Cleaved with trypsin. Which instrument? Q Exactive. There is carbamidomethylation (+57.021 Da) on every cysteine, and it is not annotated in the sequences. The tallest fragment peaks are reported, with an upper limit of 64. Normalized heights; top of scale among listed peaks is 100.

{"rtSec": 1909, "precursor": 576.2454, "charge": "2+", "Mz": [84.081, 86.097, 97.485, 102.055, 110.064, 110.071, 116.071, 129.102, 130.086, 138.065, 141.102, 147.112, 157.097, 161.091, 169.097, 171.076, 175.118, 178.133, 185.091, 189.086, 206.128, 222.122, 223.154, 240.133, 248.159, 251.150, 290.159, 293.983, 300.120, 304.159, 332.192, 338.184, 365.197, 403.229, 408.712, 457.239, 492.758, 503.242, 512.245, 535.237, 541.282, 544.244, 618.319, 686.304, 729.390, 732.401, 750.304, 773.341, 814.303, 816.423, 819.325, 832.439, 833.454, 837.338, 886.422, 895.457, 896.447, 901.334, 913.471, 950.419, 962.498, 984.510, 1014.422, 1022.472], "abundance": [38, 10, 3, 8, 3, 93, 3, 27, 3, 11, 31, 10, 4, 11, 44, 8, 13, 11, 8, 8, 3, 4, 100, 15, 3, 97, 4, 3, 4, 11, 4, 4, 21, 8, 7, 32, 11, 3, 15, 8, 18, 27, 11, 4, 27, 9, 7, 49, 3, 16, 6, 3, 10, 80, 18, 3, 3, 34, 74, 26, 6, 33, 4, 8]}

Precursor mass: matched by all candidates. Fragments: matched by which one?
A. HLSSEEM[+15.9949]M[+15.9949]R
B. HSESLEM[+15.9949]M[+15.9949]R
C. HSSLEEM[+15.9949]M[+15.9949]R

Which one? A, HLSSEEM[+15.9949]M[+15.9949]R. Ion types: b and y; matched: 6 for A, 2 for B and 2 for C.

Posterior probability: 0.95
Explained peaks: y1 at 175.118, y6 at 814.303, y7 at 901.334, y8 at 1014.422, b2 at 251.150, b3 at 338.184, y6-CH4SO at 750.304, y7-CH4SO at 837.338, y8-CH4SO at 950.419, a2 at 223.154, parent-CH4SO++ at 544.244, immonium L/I at 86.097, immonium E at 102.055, immonium H at 110.071
Likely co-fragmented peptide: APAPSPAKEER, 2+, precursor 576.80. Ions: b2 at 169.097, b3 at 240.133, y2 at 304.159, y6 at 729.390, y7 at 816.423, y8 at 913.471, y9 at 984.510